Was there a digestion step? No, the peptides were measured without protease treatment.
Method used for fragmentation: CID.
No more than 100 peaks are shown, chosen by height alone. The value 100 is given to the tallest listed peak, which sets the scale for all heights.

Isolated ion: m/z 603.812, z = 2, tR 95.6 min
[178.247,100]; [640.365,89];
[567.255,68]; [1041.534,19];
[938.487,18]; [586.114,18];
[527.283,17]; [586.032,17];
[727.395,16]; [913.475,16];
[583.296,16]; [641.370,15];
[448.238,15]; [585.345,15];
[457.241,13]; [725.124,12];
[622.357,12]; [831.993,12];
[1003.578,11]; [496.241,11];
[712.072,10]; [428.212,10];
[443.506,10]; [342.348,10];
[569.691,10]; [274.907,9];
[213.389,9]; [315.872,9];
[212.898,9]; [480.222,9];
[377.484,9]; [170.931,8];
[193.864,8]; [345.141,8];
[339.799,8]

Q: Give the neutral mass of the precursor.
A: From (m/z − 1.00728) × 2 we get 1205.609 Da.

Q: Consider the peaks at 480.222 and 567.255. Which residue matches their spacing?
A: The residue matching the gap of 87.033 is serine (S), residue mass 87.032.

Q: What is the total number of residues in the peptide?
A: It contains 10 residues.

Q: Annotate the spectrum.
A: 428.212 b4; 480.222 y3; 527.283 b5; 567.255 y4; 622.357 b6-H2O; 640.365 b6; 641.370 b6+i; 727.395 b7; 913.475 b8; 1041.534 b9

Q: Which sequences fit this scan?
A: QVAEVLSWQF - very high

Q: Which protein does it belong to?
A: Signal transducer and activator of transcription 3 (STAT3, P40763), residues 503 to 512.

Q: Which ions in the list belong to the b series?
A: b4, b5, b6, b7, b8 and b9.

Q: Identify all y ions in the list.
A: y3 and y4.